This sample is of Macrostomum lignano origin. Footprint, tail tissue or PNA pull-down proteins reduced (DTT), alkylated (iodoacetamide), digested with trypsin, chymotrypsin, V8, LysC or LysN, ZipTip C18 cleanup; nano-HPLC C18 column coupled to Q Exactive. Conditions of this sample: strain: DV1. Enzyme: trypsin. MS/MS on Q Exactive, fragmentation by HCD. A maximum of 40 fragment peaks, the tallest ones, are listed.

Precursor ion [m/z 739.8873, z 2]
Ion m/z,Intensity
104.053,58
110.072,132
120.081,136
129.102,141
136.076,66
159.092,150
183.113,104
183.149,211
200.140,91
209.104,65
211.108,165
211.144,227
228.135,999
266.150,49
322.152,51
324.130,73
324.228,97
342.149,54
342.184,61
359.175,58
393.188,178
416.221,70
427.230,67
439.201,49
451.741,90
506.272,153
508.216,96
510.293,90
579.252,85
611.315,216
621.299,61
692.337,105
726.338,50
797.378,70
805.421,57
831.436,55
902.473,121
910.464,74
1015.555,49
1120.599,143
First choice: LNMPLLADPSHAIS, confident, 99%
Modifications: none | Elemental formula: C65H107N17O20S | Precursor error: +0.1 ppm | Neutral mass: 1477.760 Da | Termini: one end was not made by the enzyme
Labelled peaks:
228.135,b2
211.144,int PL
611.315,y6
183.149,int PL-CO
393.188,int PSHA
211.108,b2-NH3
506.272,int PSHAI
1120.599,y11
110.072,immonium H
324.228,int PLL
200.140,a2
510.293,int PLLAD
910.464,y9
797.378,y8
427.230,y4
209.104,int HA
342.184,int MPL
104.053,immonium M
359.175,b3
342.149,b3-NH3
322.152,int PSH
726.338,y7
439.201,b4-NH3